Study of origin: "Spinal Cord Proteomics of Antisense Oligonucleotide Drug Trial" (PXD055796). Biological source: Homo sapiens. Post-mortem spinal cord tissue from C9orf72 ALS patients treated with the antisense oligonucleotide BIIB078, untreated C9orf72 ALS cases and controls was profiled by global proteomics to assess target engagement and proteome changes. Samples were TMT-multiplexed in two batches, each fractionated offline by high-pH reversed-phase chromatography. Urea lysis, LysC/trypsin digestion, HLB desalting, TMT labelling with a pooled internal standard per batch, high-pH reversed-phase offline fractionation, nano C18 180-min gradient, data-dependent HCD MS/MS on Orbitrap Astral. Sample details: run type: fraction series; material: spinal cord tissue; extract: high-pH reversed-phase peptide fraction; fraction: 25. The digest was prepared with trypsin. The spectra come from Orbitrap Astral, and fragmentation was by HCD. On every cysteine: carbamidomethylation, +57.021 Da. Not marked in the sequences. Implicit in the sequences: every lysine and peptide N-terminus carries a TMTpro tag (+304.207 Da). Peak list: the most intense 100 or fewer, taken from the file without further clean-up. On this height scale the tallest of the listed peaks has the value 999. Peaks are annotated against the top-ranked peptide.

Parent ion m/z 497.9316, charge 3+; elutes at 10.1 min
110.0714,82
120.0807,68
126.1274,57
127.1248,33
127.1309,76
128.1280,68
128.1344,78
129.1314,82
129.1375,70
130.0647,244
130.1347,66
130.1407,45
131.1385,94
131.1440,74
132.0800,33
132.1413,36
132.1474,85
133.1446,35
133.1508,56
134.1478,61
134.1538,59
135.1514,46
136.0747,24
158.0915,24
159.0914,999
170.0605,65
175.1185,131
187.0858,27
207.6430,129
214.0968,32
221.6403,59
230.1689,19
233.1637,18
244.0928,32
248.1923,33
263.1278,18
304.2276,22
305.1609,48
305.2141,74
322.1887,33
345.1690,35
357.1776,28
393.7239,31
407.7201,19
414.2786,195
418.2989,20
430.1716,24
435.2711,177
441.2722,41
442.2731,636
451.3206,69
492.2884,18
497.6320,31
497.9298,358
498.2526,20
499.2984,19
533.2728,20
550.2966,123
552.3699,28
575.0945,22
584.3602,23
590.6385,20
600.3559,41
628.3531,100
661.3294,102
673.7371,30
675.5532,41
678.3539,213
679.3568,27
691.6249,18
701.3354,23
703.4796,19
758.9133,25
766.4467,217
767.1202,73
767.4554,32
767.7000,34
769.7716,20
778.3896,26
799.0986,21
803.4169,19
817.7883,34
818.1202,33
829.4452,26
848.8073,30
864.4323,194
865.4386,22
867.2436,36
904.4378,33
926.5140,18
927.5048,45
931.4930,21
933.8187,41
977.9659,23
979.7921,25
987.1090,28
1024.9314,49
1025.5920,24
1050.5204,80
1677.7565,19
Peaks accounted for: 175.1185 [y1], 322.1887 [y2], 435.2711 [y3], 550.2966 [y4], 678.3539 [y5], 864.4323 [y6], 1050.5204 [y7], 442.2731 [b1], 221.6403 [b1²⁺], 628.3531 [b2], 407.7201 [b3²⁺], 158.0915 [y1-NH3], 305.1609 [y2-NH3], 533.2728 [y4-NH3], 661.3294 [y5-NH3], 414.2786 [a1], 600.3559 [a2], 497.9298 [prec³⁺], 244.0928 [int QD], 357.1776 [int QDL], 430.1716 [int WQD], 110.0714 [imm(H)], 120.0807 [imm(F)], 159.0914 [imm(W)], 305.2141 [whole tag], 126.1274 [reporter ion], 127.1248 [reporter ion], 127.1309 [reporter ion], 128.1280 [reporter ion], 128.1344 [reporter ion], 129.1314 [reporter ion], 129.1375 [reporter ion], 130.1347 [reporter ion], 130.1407 [reporter ion], 131.1385 [reporter ion], 131.1440 [reporter ion], 132.1413 [reporter ion], 132.1474 [reporter ion], 133.1446 [reporter ion], 133.1508 [reporter ion], 134.1478 [reporter ion], 134.1538 [reporter ion], 135.1514 [reporter ion], 679.3568 [y5+i], 865.4386 [y6+i]
Candidate: HWWQDLFR
Probability correct: 0.99
Alternatives: n/a
PTMs: only the fixed ones; Monoisotopic mass: 1490.7744 Da; Precursor mass error: -0.9 ppm; Intensity explained: 70%; Observed mass: 1490.773 Da; Residues the ladder does not order: none